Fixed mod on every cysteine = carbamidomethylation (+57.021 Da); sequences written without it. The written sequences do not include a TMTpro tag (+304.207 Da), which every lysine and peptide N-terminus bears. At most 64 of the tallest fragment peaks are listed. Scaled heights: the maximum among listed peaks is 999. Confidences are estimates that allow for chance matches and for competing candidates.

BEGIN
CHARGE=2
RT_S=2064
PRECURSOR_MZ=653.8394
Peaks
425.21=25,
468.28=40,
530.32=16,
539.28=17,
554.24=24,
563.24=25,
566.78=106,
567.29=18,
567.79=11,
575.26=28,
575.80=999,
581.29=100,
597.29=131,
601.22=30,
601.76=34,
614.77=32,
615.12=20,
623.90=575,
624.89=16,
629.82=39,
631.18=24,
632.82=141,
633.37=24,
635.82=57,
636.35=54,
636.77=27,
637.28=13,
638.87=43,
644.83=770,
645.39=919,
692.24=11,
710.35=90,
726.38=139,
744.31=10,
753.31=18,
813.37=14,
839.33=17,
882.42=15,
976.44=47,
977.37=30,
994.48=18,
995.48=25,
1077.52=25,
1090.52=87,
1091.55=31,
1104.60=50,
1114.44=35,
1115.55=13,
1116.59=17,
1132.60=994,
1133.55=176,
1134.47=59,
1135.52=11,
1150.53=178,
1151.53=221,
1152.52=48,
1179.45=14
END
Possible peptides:
  YEESYRR, 99%
PTMs: only the fixed ones
Monoisotopic mass: 1305.6638 Da
Intensity explained: 41%
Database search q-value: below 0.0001
Organism: Streptomyces formicae
Neutral mass: 1305.664 Da
Stretches of unproven order: none
Fragment matches:
468.28,b1+
563.24,y4-H2O+
566.78,b6++
581.29,y4+
597.29,b2+
644.83,prec-H2O++
710.35,y5+
726.38,b3+
813.37,b4+
976.44,b5+
977.37,b5+ isotope
1104.60,a6+
1114.44,b6-H2O+
1132.60,b6+
1133.55,b6+ isotope

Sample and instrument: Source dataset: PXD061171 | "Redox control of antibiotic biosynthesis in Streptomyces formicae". The analysed material came from Streptomyces formicae. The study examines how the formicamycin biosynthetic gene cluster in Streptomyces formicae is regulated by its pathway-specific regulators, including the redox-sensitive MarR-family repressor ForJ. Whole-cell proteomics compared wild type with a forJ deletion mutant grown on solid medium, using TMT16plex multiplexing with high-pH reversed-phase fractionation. Recorded for this sample: material: whole-cell biomass; medium: SFM agar; time: 5 days growth. The peptides result from digestion with trypsin. Acquisition details: instrument Orbitrap Eclipse, fragmentation CID. Fragment m/z values are accurate only to about 0.5.